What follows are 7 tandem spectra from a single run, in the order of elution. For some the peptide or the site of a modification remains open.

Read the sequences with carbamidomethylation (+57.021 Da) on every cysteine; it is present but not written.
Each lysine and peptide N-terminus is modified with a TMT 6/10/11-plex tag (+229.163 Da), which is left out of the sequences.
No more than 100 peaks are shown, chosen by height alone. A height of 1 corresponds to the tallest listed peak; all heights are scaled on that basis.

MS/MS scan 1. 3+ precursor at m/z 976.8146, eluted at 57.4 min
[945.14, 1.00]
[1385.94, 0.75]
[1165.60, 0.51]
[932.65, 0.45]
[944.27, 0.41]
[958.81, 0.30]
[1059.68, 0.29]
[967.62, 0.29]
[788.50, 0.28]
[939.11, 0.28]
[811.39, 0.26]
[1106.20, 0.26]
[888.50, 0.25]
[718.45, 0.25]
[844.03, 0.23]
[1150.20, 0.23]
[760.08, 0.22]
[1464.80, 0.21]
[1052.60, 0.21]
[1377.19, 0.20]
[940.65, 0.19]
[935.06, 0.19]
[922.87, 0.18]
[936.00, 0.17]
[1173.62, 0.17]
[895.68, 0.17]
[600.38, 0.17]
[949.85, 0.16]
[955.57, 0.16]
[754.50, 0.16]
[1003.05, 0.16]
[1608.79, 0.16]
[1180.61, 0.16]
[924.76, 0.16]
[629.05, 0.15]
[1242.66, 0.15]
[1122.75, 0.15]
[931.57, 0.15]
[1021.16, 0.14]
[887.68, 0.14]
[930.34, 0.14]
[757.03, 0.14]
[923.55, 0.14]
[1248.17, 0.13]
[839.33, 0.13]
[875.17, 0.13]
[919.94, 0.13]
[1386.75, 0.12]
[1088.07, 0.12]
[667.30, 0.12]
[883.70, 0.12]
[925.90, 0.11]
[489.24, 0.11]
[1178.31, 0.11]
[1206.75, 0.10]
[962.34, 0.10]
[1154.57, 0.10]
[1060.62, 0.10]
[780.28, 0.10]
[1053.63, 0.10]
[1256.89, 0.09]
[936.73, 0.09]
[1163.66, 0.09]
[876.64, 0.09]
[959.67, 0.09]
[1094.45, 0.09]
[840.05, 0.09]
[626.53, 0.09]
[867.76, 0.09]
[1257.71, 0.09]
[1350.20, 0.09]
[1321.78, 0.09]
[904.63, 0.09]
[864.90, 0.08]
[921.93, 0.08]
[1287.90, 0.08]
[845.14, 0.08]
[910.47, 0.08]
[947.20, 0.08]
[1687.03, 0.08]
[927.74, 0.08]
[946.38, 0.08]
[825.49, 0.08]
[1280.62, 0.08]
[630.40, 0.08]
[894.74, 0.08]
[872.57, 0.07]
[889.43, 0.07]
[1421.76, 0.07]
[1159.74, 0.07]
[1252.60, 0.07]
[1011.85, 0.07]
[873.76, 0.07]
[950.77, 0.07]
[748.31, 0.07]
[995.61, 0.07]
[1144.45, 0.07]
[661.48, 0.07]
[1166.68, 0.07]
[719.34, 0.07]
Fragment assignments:
  667.30 y7
  718.45 b5
  719.34 b5 M+1
  754.50 y8
  811.39 y9
  844.03 y19++
  875.17 b17++
  887.68 y20++
  888.50 b7
  889.43 b7 M+1
  939.11 b18++
  967.62 b19++ or b8-H2O
  995.61 y11
  1003.05 b20++
  1021.16 y23++
  1052.60 y12
  1053.63 y12 M+1
  1059.68 b21++
  1088.07 b22++
  1106.20 y25++
  1122.75 b23-H2O++
  1180.61 y13
  1242.66 b11
  1248.17 y28++
  1321.78 y29++
  1687.03 y19
Best candidate: GFP(+15.99)GNP(+15.99)GPP(+15.99)GSP(+15.99)GAAGHQGAIGSP(+15.99)GPAGPR 60%; or GFP(+15.99)GNP(+15.99)GPP(+15.99)GSP(+15.99)GAAGHQGAIGSPGPAGP(+15.99)R 5%; or none of these 35%
Measured neutral mass: 2927.422 Da

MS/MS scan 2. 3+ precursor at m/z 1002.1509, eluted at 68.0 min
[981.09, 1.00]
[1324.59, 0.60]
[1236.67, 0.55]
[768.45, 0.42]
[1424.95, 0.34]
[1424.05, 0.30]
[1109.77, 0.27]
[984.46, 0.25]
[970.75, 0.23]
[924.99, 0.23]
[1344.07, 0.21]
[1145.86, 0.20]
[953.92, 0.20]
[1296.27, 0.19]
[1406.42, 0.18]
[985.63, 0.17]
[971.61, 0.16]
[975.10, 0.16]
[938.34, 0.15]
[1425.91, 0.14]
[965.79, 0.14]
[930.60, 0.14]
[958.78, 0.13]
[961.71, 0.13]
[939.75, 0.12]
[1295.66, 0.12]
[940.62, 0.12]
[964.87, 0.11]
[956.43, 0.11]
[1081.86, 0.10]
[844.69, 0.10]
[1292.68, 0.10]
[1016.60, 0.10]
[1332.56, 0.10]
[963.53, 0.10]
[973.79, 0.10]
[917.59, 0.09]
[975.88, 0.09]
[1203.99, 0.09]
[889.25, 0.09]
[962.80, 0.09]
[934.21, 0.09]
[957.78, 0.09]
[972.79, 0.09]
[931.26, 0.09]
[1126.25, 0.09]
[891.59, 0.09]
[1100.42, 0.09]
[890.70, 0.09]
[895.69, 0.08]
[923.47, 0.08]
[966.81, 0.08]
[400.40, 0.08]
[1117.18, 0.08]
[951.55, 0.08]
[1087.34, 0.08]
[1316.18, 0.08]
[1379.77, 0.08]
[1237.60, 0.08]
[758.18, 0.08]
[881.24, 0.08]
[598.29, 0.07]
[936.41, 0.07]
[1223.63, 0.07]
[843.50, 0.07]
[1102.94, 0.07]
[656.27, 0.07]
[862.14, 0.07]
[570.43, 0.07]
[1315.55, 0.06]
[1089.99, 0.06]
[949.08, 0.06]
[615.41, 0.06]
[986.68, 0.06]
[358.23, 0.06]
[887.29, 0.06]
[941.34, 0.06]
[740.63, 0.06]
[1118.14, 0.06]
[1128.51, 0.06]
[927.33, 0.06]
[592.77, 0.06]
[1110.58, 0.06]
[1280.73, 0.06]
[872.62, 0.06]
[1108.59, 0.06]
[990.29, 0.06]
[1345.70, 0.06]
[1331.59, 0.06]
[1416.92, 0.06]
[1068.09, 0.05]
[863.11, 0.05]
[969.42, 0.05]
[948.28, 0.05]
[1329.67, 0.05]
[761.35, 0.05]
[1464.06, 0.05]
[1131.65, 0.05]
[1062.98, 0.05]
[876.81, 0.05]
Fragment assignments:
  358.23 b1
  615.41 b11++
  656.27 b5
  843.50 y9
  891.59 b17++
  956.43 y10
  1081.86 b21++
  1117.18 b22++
  1131.65 y24++
  1145.86 b23++
  1203.99 y26++
  1223.63 y13
  1280.73 y14
  1295.66 y28++
  1324.59 y29++
  1344.07 b27++
Best candidate: QGPSGSSGERGPP(+15.99)GPMGPP(+15.99)GLAGPP(+15.99)GESGR 40%; or QGPSGSSGERGPPGPM(+15.99)GPP(+15.99)GLAGPP(+15.99)GESGR 20%; or QGPSGSSGERGPPGP(+15.99)MGPP(+15.99)GLAGPP(+15.99)GESGR 5%; or none of these 35%
Measured neutral mass: 3003.431 Da

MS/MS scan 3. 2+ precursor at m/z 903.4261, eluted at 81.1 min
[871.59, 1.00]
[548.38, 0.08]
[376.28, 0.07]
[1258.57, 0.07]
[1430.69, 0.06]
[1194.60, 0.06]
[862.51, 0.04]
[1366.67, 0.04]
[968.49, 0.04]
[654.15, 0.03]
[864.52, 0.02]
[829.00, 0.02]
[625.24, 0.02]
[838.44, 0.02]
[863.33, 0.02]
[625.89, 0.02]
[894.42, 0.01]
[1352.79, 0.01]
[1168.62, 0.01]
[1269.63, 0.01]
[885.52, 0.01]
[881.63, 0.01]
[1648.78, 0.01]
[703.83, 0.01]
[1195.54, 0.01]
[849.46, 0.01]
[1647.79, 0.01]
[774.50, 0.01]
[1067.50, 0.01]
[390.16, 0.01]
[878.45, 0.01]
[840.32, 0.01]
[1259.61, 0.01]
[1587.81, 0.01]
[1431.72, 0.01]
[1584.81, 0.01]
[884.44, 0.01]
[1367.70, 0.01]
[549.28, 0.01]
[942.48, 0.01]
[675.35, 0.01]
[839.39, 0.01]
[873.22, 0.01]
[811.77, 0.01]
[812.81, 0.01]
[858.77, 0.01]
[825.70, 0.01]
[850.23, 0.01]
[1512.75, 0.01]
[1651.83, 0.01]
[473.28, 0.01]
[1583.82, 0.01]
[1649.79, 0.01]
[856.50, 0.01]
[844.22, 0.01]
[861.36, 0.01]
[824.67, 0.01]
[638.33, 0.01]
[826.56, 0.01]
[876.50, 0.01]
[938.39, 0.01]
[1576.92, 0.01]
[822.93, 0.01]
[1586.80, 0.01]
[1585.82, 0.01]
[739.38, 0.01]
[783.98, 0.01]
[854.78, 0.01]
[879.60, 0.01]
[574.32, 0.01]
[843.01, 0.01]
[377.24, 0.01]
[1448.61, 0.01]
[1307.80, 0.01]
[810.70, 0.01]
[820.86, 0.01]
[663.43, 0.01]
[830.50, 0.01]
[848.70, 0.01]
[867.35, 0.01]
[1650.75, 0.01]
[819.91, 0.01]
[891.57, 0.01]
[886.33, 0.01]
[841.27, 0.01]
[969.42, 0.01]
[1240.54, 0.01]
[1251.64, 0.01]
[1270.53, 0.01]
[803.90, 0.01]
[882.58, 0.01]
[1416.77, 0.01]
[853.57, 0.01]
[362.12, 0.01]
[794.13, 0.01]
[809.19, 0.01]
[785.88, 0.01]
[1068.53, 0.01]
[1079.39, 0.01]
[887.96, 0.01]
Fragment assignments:
  376.28 y1
  377.24 y1 M+1
  548.38 y3
  549.28 y3 M+1
  864.52 y5-NH3
  968.49 y6
  969.42 y6 M+1
  1258.57 b8
  1259.61 b8 M+1
  1430.69 b10
  1431.72 b10 M+1
Best candidate: CM(+15.99)TTVSW(+31.99)DGDK 85%; or none of these 15%
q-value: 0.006
From protein: Retinol-binding protein 1 (Rbp1, Q00915)
Measured neutral mass: 1804.838 Da

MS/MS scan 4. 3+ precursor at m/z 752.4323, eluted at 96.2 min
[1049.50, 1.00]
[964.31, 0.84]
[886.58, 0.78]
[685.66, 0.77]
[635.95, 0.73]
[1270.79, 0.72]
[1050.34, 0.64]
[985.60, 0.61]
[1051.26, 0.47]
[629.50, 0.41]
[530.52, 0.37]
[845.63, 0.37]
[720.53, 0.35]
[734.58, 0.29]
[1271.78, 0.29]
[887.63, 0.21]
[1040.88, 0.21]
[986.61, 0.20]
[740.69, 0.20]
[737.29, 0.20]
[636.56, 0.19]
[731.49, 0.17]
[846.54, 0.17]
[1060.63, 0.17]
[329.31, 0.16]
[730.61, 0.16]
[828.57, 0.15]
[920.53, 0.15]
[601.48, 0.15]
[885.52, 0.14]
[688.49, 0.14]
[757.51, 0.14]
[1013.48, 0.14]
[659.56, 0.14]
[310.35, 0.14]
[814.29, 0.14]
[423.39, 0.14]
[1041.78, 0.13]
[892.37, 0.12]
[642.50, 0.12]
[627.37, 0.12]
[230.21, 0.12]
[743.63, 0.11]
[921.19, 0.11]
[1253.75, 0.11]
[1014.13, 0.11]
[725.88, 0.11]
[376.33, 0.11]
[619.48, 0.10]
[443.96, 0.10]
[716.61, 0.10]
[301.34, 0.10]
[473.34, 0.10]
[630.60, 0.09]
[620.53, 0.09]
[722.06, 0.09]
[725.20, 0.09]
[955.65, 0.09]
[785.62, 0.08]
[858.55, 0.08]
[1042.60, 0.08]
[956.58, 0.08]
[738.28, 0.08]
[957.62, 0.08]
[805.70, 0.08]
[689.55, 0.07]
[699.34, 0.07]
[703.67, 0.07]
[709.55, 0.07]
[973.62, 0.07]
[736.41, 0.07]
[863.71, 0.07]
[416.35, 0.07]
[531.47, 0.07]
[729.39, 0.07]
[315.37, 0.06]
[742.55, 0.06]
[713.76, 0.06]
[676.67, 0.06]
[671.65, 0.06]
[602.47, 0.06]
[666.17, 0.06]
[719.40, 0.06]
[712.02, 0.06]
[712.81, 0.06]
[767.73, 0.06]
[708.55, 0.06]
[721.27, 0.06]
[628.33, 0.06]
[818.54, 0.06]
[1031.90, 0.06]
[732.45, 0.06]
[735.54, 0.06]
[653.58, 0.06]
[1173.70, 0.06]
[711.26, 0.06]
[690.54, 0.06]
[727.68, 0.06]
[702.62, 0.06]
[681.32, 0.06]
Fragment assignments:
  301.34 a1
  310.35 y3++
  329.31 b1
  416.35 b2
  423.39 y5++
  473.34 b3
  530.52 b4
  531.47 b4 M+1
  601.48 y3-H2O or a5
  619.48 y3
  629.50 b5
  630.60 b5 M+1
  635.95 y9++
  685.66 y10++
  731.49 y4-NH3
  732.45 y4-NH3 M+1
  757.51 b6
  814.29 y12++
  828.57 y5-NH3
  845.63 y5
  846.54 y5 M+1
  858.55 a7
  863.71 y13++
  886.58 b7
  887.63 b7 M+1
  892.37 y14++
  920.53 y15++
  964.31 y16++
  973.62 y6
  985.60 b8
  986.61 b8 M+1
  1060.63 y7
  1173.70 y8
  1253.75 y9-NH3
  1270.79 y9
  1271.78 y9 M+1
Best candidate: VSGGVQEVPLSQPESKR 99%
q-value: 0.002
From protein: Collagen alpha-3(VI) chain (Col6a3, E9PWQ3)
Measured neutral mass: 2254.275 Da
Peptide ends: one end was not made by the enzyme

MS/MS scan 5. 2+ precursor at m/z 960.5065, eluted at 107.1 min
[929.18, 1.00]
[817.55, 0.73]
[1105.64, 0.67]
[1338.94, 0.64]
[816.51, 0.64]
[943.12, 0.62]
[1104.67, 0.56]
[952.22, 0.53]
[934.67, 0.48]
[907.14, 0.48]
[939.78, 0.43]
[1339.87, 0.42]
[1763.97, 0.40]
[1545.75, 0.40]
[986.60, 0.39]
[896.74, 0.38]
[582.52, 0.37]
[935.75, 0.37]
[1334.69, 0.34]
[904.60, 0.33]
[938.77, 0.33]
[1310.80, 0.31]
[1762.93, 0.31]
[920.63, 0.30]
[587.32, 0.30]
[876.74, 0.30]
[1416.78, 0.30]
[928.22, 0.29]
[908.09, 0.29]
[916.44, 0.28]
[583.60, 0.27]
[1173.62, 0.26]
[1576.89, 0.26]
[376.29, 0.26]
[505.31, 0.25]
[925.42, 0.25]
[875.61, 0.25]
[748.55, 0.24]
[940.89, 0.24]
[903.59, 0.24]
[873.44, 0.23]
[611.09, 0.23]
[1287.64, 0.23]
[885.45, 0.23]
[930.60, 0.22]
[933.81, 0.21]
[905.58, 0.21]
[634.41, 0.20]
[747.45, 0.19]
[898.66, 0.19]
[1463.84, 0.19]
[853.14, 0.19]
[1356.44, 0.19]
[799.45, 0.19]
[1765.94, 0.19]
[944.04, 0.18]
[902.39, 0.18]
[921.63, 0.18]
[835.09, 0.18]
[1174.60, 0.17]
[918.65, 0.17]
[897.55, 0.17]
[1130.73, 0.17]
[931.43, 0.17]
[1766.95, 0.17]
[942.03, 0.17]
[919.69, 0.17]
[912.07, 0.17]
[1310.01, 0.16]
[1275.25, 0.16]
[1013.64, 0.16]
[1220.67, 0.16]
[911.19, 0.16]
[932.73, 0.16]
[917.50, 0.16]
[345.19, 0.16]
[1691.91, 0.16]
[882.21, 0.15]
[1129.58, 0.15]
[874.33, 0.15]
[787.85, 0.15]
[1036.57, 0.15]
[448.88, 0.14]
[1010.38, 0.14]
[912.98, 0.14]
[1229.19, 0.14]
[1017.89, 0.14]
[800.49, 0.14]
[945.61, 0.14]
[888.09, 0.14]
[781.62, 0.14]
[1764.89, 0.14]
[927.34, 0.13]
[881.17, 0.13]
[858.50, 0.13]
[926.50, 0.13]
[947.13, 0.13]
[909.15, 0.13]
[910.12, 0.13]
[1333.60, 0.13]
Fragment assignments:
  345.19 b1
  376.29 y1
  505.31 y2
  587.32 b3
  634.41 y3
  747.45 y4
  799.45 b5-NH3
  816.51 b5
  858.50 y5-NH3
  875.61 y5
  1104.67 y7
  1173.62 b8
  1174.60 b8 M+1
  1333.60 y9
Best candidate: DLENDTQQLEEK 80%; or none of these 20%
Measured neutral mass: 1918.998 Da

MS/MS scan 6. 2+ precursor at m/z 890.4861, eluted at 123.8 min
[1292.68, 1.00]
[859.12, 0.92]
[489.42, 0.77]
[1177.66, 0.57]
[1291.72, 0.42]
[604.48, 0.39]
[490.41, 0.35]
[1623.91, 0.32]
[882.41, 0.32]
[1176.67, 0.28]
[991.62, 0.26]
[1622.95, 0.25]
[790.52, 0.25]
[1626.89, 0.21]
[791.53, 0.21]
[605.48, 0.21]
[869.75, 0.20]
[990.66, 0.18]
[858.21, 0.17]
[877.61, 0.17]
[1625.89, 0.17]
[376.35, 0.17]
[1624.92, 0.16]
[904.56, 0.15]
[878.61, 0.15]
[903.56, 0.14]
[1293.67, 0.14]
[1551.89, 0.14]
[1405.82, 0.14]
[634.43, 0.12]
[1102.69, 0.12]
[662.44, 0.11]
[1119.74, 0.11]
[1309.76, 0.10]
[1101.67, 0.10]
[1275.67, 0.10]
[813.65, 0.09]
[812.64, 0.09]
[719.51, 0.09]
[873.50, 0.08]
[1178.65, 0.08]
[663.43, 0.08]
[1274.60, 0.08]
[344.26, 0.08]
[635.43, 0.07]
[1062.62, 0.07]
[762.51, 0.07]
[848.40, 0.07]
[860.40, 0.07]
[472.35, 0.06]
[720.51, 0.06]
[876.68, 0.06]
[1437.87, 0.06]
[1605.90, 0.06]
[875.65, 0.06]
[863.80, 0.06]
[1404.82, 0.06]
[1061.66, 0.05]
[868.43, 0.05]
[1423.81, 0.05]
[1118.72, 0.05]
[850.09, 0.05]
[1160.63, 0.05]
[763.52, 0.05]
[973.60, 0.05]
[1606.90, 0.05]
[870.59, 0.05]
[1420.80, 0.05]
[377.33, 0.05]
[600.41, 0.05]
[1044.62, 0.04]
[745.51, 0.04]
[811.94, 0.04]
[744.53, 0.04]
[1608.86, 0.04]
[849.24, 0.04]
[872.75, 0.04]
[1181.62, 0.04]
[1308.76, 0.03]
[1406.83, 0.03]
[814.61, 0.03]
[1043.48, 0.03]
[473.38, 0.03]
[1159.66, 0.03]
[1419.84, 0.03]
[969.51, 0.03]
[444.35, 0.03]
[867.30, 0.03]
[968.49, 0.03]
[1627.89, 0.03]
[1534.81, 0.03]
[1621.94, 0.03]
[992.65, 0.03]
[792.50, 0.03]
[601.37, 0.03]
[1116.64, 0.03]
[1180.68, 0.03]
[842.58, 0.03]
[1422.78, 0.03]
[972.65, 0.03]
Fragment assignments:
  344.26 b1
  376.35 y1
  377.33 y1 M+1
  444.35 a2
  472.35 b2
  489.42 y2
  604.48 y3
  634.43 a3
  662.44 b3
  719.51 y4
  762.51 a4
  790.52 b4 or y5
  877.61 y6
  882.41 prec-NH3++
  903.56 b5
  990.66 y7
  1044.62 b7-NH3
  1061.66 b7
  1101.67 y8-NH3
  1118.72 y8
  1159.66 b8-NH3
  1176.67 b8
  1274.60 b9-NH3
  1291.72 b9
  1308.76 y9
  1404.82 b10
  1419.84 y10-NH3
Best candidate: NQW(+3.99)QLSADDLK 90%
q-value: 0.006
From protein: 2',3'-cyclic-nucleotide 3'-phosphodiesterase (Cnp, P16330)
Measured neutral mass: 1778.958 Da

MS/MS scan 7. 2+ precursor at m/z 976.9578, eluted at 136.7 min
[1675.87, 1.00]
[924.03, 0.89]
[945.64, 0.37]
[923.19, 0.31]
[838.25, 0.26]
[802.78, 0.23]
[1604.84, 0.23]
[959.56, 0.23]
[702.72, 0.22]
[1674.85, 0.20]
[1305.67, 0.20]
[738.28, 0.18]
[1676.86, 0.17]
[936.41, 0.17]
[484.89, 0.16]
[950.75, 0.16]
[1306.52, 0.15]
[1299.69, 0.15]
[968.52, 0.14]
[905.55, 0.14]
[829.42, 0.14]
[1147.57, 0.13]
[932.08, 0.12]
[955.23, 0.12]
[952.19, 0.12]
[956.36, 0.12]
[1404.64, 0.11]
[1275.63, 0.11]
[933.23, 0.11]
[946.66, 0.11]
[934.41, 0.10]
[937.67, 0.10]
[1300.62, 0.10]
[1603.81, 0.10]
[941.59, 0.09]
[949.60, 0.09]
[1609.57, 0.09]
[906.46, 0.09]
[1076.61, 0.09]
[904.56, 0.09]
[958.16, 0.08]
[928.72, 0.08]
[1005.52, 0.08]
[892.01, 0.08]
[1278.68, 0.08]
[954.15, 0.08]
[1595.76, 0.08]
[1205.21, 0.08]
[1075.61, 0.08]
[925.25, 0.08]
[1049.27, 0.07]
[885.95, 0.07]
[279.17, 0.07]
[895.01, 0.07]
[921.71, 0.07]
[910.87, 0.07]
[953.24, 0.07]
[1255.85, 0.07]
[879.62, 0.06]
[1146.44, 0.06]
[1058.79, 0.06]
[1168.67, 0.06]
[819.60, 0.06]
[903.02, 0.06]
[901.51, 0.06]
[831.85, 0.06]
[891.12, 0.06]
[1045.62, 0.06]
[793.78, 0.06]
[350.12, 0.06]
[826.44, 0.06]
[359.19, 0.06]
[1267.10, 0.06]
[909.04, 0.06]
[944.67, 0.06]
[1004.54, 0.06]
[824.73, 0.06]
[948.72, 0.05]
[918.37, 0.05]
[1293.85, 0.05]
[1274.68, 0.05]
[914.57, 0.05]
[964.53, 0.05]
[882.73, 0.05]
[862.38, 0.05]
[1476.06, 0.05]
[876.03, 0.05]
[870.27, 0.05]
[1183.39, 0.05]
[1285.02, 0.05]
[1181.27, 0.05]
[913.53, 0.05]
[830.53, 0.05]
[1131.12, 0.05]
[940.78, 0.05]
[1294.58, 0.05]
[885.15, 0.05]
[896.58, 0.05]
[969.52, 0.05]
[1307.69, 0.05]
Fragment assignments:
  279.17 y2
  350.12 y3
  359.19 b1
  819.60 b5
  905.55 a6
  949.60 y9
  1004.54 b7
  1075.61 b8
  1146.44 b9
  1274.68 b10
  1603.81 b13
  1674.85 b14
Best candidate: EPESFNAAAQEAEAPY 85%; or none of these 15%
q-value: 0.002
From protein: Reticulon-4 (Rtn4, Q99P72)
Measured neutral mass: 1951.901 Da
Peptide ends: one end was not made by the enzyme

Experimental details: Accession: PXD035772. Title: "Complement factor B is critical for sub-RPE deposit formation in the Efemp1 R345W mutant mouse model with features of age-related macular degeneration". The sample derives from Mus musculus. The digestion used trypsin. For these measurements the instrument was Orbitrap Fusion Lumos and fragmentation was done by CID. Fragment m/z values are accurate only to about 0.5.